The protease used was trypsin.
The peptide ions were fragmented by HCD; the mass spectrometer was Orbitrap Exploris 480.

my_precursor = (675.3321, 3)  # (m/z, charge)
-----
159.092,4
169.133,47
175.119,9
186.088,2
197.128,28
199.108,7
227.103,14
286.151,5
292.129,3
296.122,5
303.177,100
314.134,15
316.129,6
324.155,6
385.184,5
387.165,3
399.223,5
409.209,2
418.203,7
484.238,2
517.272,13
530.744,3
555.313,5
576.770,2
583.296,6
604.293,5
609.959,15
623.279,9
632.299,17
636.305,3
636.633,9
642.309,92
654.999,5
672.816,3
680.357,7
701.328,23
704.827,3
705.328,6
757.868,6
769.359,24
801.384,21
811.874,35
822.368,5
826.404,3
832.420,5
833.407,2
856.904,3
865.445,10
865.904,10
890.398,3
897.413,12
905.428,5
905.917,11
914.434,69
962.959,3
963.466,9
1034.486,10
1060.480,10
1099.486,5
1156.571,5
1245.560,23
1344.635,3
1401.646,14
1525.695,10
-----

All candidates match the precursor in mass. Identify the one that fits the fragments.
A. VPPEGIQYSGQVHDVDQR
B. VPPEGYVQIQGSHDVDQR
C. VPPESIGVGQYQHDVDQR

C fits best. Matches among the b and y ions: 13 for A, 12 for B and 23 for C.

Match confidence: secure
Matched peaks: y2 303.177, y17+++ 642.309, y16++ 914.434, a2 169.133, b2 197.128, y6 769.359, y12++ 701.328, y10 1245.560, y14++ 801.384, y5 632.299, y16+++ 609.959, internal PES 314.134, internal PE 227.103, y12 1401.646, y4 517.272, y7 897.413, y16-NH3++ 905.917, y8 1060.480, y15++ 865.904, y10++ 623.279, y1 175.119, y3 418.203, b7 680.357, internal PE-CO 199.108, y13++ 757.868, internal PPE 324.155, y16-H2O++ 905.428, y6++ 385.184, y2-NH3 286.151, internal PES-H2O 296.122, y11++ 672.816, y15-H2O++ 856.904, y17++ 962.959, y8++ 530.744, internal QY 292.129, y11 1344.635, internal GQ 186.088, internal PESIG 484.238